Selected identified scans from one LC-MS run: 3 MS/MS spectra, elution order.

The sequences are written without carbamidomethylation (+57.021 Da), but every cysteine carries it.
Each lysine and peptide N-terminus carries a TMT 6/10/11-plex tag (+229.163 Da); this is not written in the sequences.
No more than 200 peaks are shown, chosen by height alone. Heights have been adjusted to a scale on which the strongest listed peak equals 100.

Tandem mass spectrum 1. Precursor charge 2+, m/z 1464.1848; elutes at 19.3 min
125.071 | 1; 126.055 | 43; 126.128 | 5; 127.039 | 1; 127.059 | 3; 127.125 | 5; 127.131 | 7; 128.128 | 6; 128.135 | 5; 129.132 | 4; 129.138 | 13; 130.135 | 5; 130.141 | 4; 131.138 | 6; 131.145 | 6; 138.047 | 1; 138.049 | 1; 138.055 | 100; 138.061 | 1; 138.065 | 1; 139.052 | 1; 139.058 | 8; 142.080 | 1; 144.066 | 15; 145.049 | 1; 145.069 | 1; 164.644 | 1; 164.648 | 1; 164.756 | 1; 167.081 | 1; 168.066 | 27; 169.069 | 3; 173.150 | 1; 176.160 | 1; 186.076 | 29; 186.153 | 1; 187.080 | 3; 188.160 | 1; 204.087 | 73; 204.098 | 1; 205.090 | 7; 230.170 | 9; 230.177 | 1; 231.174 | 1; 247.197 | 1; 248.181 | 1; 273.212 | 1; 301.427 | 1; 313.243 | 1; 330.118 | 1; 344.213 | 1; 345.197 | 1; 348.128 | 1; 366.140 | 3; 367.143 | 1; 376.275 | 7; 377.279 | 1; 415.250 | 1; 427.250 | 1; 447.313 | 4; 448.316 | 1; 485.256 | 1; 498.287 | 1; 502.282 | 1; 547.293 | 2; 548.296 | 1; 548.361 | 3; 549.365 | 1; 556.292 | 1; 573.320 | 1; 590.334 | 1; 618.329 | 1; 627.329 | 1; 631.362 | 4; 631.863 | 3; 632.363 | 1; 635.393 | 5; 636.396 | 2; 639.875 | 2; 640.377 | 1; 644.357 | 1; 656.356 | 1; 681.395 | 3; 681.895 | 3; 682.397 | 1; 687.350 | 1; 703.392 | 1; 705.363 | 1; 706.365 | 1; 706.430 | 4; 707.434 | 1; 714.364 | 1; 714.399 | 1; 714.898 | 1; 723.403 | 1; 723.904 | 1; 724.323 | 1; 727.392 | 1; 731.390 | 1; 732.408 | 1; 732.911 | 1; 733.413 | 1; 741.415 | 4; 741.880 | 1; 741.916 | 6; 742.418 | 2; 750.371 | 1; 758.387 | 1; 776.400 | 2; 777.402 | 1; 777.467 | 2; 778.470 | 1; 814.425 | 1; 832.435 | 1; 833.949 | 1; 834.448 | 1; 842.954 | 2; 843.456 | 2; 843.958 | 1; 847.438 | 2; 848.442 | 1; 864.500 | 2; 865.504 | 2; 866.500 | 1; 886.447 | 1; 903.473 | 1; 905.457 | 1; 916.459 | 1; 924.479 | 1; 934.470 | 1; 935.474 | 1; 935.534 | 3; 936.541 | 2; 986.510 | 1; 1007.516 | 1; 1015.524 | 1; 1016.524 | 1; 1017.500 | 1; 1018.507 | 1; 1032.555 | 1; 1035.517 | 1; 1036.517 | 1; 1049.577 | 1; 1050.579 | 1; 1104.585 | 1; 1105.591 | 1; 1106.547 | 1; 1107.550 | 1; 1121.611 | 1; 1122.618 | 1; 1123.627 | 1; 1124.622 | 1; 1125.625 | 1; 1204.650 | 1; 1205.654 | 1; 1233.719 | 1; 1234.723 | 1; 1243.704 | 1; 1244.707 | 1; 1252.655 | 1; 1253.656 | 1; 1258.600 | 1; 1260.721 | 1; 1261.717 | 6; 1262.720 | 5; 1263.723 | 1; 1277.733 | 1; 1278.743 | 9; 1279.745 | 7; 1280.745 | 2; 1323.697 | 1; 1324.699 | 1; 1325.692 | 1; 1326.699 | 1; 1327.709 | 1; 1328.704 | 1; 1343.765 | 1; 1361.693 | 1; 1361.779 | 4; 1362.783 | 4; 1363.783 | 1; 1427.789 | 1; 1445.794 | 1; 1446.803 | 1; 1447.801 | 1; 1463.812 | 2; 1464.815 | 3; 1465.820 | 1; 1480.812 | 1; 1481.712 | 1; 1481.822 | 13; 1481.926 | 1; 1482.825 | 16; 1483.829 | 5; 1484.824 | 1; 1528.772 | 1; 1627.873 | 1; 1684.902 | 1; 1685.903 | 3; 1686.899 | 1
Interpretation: NASAASTAK plus an N-glycan near 1648 Da; its composition is open, taking the precursor as the M+1 isotope peak
Certainty: 90%
Annotated peaks:
tag reporter: 126.128
tag reporter: 127.125
tag reporter: 127.131
tag reporter: 128.128
tag reporter: 128.135
tag reporter: 129.132
tag reporter: 129.138
tag reporter: 130.135
tag reporter: 130.141
tag reporter: 131.138
tag reporter: 131.145
ox HexNAc fragment: 138.055
ox HexNAc fragment: 144.066
ox HexNAc fragment isotope: 145.069
ox HexNAc-2H2O: 168.066
ox HexNAc-2H2O isotope: 169.069
ox HexNAc-H2O: 186.076
ox HexNAc-H2O isotope: 187.080
ox HexNAc: 204.087
ox HexNAc isotope: 205.090
whole tag: 230.170
whole tag isotope: 231.174
b1: 344.213
ox HexHexNAc: 366.140
ox HexHexNAc isotope: 367.143
y1: 376.275
y1 isotope: 377.279
y2: 447.313
y2 isotope: 448.316
y3: 548.361
y3 isotope: 549.365
y4: 635.393
y4 isotope: 636.396
Y0(2+): 639.875
Y0(2+) isotope: 640.377
b5: 644.357
y5: 706.430
y5 isotope: 707.434
Y1(2+): 741.415
Y1(2+) isotope: 741.916
Y1(2+) 2nd isotope: 742.418
y6: 777.467
y6 isotope: 778.470
Y2(2+): 842.954
Y2(2+) isotope: 843.456
Y2(2+) 2nd isotope: 843.958
y7: 864.500
y7 isotope: 865.504
y7 2nd isotope: 866.500
y8: 935.534
y8 isotope: 936.541
Y0: 1278.743
Y0 isotope: 1279.745
Y0 2nd isotope: 1280.745
Y1: 1481.822
Y1 isotope: 1482.825
Y1 2nd isotope: 1483.829
Y1 3rd isotope: 1484.824
Y2: 1684.902

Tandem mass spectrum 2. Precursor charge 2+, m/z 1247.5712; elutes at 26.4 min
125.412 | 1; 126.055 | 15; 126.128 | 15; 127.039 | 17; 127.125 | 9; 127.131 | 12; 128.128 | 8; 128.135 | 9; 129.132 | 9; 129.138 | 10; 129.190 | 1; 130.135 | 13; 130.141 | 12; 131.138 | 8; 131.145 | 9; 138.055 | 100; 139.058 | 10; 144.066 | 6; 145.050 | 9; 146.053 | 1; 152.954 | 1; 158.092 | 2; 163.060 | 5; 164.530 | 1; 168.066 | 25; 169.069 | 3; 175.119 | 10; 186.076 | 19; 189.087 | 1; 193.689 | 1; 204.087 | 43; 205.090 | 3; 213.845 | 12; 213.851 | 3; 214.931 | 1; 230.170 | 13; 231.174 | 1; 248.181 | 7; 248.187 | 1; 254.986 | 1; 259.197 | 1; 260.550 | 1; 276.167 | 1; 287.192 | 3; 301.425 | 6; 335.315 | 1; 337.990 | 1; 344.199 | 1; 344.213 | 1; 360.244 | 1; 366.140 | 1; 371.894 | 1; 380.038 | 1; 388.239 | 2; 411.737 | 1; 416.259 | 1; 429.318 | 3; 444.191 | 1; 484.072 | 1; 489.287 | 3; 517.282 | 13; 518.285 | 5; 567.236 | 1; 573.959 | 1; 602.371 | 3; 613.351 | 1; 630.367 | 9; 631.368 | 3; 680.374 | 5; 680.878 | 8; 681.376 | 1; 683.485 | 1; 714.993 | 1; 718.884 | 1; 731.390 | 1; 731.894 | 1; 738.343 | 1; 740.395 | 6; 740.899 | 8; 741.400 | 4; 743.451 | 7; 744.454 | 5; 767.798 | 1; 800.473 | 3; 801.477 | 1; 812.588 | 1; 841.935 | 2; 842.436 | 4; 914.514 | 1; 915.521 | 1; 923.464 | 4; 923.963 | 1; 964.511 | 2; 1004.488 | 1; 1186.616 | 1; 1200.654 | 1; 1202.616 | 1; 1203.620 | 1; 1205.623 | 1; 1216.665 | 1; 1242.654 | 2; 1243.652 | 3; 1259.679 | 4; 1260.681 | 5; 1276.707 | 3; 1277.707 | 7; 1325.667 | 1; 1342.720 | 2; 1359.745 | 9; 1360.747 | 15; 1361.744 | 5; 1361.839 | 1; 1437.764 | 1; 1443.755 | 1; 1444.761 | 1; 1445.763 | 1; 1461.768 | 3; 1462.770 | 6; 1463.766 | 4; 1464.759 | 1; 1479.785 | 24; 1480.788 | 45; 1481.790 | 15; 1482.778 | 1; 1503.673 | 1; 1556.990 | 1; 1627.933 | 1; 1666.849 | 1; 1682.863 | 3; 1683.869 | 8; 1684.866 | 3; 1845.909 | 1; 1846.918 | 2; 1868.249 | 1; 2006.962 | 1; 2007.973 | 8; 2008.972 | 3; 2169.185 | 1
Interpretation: GTEILGN[Glycan:HexNAc2Hex5]STR picked at isotope +1
Certainty: 90%
Modified residues: an N-glycan of composition HexNAc2Hex5 on N7 | Theoretical neutral mass: 2492.1214 Da | Explained intensity: 73% | Protein match: Contactin-2 (Cntn2, Q61330) | Location: 457-466 | Residues whose order the peaks leave open: none
Annotated peaks:
tag reporter: 126.128
tag reporter: 127.125
tag reporter: 127.131
tag reporter: 128.128
tag reporter: 128.135
tag reporter: 129.132
tag reporter: 129.138
tag reporter: 130.135
tag reporter: 130.141
tag reporter: 131.138
tag reporter: 131.145
ox HexNAc fragment: 138.055
ox HexNAc fragment isotope: 139.058
ox HexNAc fragment: 144.066
y1-NH3: 158.092
ox HexNAc-2H2O: 168.066
ox HexNAc-2H2O isotope: 169.069
y1: 175.119
ox HexNAc-H2O: 186.076
ST internal: 189.087
ox HexNAc: 204.087
ox HexNAc isotope: 205.090
whole tag: 230.170
whole tag isotope: 231.174
a1: 259.197
y2: 276.167
b1: 287.192
a2: 360.244
ox HexHexNAc: 366.140
b2: 388.239
a3: 489.287
b3: 517.282
b3 isotope: 518.285
a4: 602.371
b4: 630.367
b4 isotope: 631.368
Y1(2+): 740.395
Y1(2+) isotope: 740.899
Y1(2+) 2nd isotope: 741.400
b5: 743.451
b5 isotope: 744.454
b6: 800.473
b6 isotope: 801.477
Y2(2+): 841.935
Y2(2+) isotope: 842.436
b7: 914.514
b7 isotope: 915.521
Y0: 1276.707
Y0 isotope: 1277.707
Y1: 1479.785
Y1 isotope: 1480.788
Y1 2nd isotope: 1481.790
Y2: 1682.863
Y2 isotope: 1683.869
Y2 2nd isotope: 1684.866
Y4: 2006.962
Y4 isotope: 2007.973
Y4 2nd isotope: 2008.972

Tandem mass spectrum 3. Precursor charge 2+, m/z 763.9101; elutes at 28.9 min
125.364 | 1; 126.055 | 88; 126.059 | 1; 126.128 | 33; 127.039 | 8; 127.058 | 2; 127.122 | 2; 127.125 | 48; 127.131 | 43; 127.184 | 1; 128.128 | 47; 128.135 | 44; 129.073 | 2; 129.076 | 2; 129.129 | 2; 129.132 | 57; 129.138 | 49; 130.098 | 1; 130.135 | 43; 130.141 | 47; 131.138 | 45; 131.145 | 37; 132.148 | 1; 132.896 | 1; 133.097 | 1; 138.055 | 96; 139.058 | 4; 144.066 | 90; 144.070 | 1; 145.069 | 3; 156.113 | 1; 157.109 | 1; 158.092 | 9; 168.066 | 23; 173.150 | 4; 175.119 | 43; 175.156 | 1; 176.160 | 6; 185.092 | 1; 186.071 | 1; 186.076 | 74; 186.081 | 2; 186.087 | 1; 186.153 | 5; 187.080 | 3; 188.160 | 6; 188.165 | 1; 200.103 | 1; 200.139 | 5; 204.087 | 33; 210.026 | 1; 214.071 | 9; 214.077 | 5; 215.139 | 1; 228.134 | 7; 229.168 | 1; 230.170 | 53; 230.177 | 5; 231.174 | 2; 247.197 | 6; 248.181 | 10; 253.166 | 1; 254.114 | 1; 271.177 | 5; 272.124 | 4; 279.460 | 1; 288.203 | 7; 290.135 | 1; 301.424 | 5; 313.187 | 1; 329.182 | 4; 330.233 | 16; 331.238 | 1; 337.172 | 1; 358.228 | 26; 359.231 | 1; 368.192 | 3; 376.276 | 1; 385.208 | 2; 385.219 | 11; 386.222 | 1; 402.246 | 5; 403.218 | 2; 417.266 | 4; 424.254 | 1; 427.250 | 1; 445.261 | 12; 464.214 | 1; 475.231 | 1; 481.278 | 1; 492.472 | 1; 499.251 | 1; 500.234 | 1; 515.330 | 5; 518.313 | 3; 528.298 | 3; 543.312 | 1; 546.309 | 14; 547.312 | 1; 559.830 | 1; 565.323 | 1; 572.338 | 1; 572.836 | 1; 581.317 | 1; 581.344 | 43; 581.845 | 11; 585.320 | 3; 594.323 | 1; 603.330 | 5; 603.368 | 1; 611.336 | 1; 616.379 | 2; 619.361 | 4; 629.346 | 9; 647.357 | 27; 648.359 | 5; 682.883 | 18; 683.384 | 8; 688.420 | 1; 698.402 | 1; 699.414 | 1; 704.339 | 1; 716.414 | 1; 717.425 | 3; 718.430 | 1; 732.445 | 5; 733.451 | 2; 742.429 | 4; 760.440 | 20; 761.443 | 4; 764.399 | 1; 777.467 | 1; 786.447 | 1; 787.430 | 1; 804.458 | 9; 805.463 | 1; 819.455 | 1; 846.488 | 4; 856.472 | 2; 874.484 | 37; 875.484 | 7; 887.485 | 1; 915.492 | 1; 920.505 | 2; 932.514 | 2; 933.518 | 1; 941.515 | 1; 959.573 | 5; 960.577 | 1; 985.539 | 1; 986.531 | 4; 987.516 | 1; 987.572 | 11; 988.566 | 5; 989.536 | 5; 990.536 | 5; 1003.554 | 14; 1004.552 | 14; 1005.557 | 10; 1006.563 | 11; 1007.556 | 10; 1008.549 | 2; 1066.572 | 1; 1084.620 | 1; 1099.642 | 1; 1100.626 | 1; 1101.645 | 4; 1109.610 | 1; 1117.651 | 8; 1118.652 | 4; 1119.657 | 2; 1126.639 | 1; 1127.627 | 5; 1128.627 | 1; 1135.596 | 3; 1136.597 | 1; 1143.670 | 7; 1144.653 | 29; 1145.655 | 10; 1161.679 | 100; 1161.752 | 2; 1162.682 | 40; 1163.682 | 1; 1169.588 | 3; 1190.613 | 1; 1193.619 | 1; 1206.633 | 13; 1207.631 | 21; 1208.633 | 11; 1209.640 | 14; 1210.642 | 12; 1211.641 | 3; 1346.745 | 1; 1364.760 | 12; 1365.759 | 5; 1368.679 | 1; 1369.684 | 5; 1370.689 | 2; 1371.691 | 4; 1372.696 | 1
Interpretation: QSTTLNLR with O-linked sugar of composition HexNAc1Hex1 (+365.132 Da) (unlocalised)
Certainty: 90%
Annotated peaks:
tag reporter: 126.128
tag reporter: 127.122
tag reporter: 127.125
tag reporter: 127.131
tag reporter: 128.128
tag reporter: 128.135
tag reporter: 129.129
tag reporter: 129.132
tag reporter: 129.138
tag reporter: 130.135
tag reporter: 130.141
tag reporter: 131.138
tag reporter: 131.145
tag reporter isotope: 132.148
ox HexNAc fragment: 138.055
ox HexNAc fragment isotope: 139.058
ox HexNAc fragment: 144.066
ox HexNAc fragment isotope: 145.069
y1-H2O: 157.109
y1-NH3: 158.092
ox HexNAc-2H2O: 168.066
y1: 175.119
ox HexNAc-H2O: 186.076
LN-CO internal: 200.139
ox HexNAc: 204.087
TL internal: 215.139
LN internal: 228.134
whole tag: 230.170
whole tag isotope: 231.174
y2-NH3: 271.177
STT-H2O internal: 272.124
y2: 288.203
STT internal: 290.135
TLN internal: 329.182
a1: 330.233
a1 isotope: 331.238
b1: 358.228
b1 isotope: 359.231
y3-NH3: 385.219
y3-NH3 isotope: 386.222
y3: 402.246
STTL internal: 403.218
a2: 417.266
b2-H2O: 427.250
b2: 445.261
y4: 515.330
a3: 518.313
b3-H2O: 528.298
b3: 546.309
b3 isotope: 547.312
Y0(2+): 581.344
Y0(2+) isotope: 581.845
y5: 616.379
a4: 619.361
b4-H2O: 629.346
b4: 647.357
b4 isotope: 648.359
Y1(2+): 682.883
Y1(2+) isotope: 683.384
y6: 717.425
y6 isotope: 718.430
a5: 732.445
a5 isotope: 733.451
b5-H2O: 742.429
b5: 760.440
b5 isotope: 761.443
y7-H2O: 786.447
y7-NH3: 787.430
y7: 804.458
y7 isotope: 805.463
a6: 846.488
b6-H2O: 856.472
b6: 874.484
b6 isotope: 875.484
a7: 959.573
a7 isotope: 960.577
b7: 987.572
Y0: 1161.679
Y0 isotope: 1162.682
Y0 2nd isotope: 1163.682
Y1: 1364.760
Y1 isotope: 1365.759

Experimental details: The sample analysed here came from Mus musculus. The sample: run type: fraction series; material: hippocampus; time: 12 months of age; extract: RIPA-insoluble fraction (8 M urea, 2% SDS); tmt mix: wild type and N40K transgenic; fraction: 34. The protein sample was treated with trypsin for digestion. How were the spectra acquired? On Q Exactive HF, using HCD.